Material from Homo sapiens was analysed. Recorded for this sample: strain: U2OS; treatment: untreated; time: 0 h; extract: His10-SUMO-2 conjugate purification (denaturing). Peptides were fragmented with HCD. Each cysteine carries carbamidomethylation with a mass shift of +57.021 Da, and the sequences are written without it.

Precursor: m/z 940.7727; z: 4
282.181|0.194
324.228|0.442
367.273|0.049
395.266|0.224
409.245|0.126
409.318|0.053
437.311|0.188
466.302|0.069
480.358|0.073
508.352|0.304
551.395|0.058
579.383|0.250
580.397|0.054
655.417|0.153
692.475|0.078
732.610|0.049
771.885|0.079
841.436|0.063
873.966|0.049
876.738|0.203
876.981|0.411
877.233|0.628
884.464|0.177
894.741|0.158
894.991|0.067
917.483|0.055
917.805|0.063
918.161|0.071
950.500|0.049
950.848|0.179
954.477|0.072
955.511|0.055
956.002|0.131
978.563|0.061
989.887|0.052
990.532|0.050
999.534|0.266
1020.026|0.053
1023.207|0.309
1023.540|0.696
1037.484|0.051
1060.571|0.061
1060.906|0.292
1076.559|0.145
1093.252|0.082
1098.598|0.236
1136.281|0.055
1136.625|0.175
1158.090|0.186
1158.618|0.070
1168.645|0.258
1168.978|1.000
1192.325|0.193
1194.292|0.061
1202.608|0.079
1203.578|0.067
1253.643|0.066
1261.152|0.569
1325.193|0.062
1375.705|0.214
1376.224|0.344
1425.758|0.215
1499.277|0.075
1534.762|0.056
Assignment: ALAPLLLAFVTKPNSALESCSFARHSLLQTLYKV isolated at M+1 (good)
Calculated monoisotopic mass: 3758.0593 Da
Matched intensity: 73%
Protein: Ran GTPase-activating protein 1 (RANGAP1, P46060)
Position in protein: 554-587
Measured neutral mass: 3759.062 Da (M+1 peak)
Annotated peaks:
409.245 y(3)+
955.511 y(16)++
1020.026 y(17)++
1076.559 y(18)++
1261.152 y(22)++
1325.193 y(23)++
1375.705 y(24)++
917.483 y(24)+++
950.500 y(25)+++
999.534 y(26)+++
1023.207 y(27)+++
1060.906 y(28)+++
1098.598 y(29)+++
1136.281 y(30)+++
1168.645 y(31)+++
876.738 y(31)++++
1192.325 y(32)+++
466.302 b(5)+
579.383 b(6)+
692.475 b(7)+
551.395 a(6)+
282.181 internal LAP
324.228 internal PLL
395.266 internal LAPL
437.311 internal PLLL
508.352 internal PLLLA
655.417 internal PLLLAF
876.981 y(31)++++ iso1
877.233 y(31)++++ iso2
1023.540 y(27)+++ iso1
1136.625 y(30)+++ iso1
1168.978 y(31)+++ iso1